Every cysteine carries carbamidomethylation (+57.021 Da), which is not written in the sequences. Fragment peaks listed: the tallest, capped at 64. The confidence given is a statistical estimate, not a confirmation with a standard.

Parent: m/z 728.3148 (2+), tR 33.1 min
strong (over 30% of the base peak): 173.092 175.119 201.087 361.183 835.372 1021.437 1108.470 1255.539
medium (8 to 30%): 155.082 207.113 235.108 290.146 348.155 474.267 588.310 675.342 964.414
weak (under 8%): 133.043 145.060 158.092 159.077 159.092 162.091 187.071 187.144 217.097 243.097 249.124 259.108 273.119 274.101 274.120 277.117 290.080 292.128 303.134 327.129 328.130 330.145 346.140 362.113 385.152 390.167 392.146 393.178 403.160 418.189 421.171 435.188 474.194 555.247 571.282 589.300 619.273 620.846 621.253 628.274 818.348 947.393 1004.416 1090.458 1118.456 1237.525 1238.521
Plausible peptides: {"AEFSGECSNLADR": "high"}
Modifications: only the fixed ones
Formula: C58H90N18O24S
Calculated mass: 1454.6096 Da
Share of listed intensity explained: 91%
Backbone bonds with an ion: 11 of 12
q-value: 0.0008
Protein match: Beta-crystallin B1 (CRYBB1, P53674)
Position in protein: 74-86
Taxon: Homo sapiens
Order not fixed by the main ion series: A1-E2
Peak identities:
133.043  C(cam) immonium
145.060  internal SG
158.092  y1-NH3
159.077  internal GE-CO
173.092  a2
175.119  y1
187.071  internal GE
201.087  b2
207.113  internal FS-CO
217.097  internal FS-H2O
235.108  internal FS
249.124  internal EF-CO
259.108  internal EF-H2O
273.119  y2-NH3
274.120  internal FSG-H2O
277.117  internal EF
290.080  internal EC
290.146  y2
292.128  internal FSG
330.145  b3-H2O
348.155  b3
361.183  y3
362.113  internal CSN
418.189  y7++
421.171  internal EFSG
435.188  b4
474.194  b5-H2O
474.267  y4
571.282  y5-NH3
588.310  y5
619.273  y11-H2O++
621.253  b6
628.274  y11++
675.342  y6
818.348  y7-NH3
835.372  y7
947.393  y8-NH3
964.414  y8
1004.416  y9-NH3
1021.437  y9
1090.458  y10-H2O
1108.470  y10
1237.525  y11-H2O
1238.521  y11-NH3
1255.539  y11

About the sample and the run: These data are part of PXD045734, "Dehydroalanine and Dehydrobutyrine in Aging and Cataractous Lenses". Species of origin: Homo sapiens. Enzyme used for proteolysis: trypsin. The instrument was Q Exactive, and the fragmentation method was HCD.